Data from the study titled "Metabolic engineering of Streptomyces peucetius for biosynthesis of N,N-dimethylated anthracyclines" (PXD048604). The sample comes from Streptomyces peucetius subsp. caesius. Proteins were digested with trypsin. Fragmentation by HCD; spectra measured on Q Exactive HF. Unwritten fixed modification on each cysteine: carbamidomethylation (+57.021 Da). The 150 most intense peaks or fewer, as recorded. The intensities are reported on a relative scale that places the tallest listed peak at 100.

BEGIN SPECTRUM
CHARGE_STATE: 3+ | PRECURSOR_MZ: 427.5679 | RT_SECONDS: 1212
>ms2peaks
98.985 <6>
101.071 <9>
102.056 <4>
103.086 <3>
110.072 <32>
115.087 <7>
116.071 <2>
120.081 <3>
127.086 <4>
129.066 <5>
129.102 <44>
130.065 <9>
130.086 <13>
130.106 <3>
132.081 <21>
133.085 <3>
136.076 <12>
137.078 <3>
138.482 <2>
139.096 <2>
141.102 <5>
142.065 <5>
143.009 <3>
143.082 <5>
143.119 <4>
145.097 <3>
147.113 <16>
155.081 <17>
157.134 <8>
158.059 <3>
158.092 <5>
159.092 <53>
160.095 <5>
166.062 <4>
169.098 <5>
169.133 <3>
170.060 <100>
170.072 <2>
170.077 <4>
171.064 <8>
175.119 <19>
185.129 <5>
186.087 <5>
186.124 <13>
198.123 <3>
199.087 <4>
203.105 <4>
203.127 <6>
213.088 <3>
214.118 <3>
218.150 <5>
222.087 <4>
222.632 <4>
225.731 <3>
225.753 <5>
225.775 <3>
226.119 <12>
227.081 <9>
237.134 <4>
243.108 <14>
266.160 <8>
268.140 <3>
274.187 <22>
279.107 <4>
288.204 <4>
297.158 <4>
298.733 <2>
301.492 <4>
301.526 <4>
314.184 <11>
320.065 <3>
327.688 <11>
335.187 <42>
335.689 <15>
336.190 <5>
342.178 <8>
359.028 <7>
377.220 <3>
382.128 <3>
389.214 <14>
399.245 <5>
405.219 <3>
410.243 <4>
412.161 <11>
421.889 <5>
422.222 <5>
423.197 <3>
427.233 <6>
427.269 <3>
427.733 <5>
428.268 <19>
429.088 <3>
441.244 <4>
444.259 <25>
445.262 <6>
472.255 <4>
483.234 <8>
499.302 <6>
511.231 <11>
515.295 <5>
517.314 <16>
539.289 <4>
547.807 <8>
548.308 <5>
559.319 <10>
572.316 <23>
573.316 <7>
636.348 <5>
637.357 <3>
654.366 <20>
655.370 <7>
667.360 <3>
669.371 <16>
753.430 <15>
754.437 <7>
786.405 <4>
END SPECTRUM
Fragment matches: 147.113 = y1 +K | 218.150 = y2 +A | 389.214 = y4 +GN | 517.314 = y5 +K | 654.366 = y6 +H | 327.688 = y6++ | 753.430 = y7 +V | 377.220 = y7++ | 547.807 = y11++ | 129.102 = y1-H2O | 130.086 = y1-NH3 | 314.184 = y3-H2O | 539.289 = y11-NH3++ | 412.161 = b4-NH3 | 511.231 = b5-NH3 | 421.889 = p-NH3+++ | 243.108 = internal GAN | 342.178 = internal GANV | 110.072 = immonium H | 159.092 = immonium W | 130.106 = y1-H2O isotope | 160.095 = immonium W isotope | 422.222 = p-NH3+++ isotope | 548.308 = y11++ isotope | 655.370 = y6 isotope | 754.437 = y7 isotope
Likeliest peptide: WGANVVHKGNAK
Assignment confidence: 99%
PTMs: none
Monoisotopic mass: 1279.6786 Da
Mass error: +2.6 ppm
Share of listed intensity explained: 33%
Bond coverage: 7 of 11
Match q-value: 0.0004
Protein match: Ribonuclease J (rnj, A0ABY6IE70)
Residues: 360-371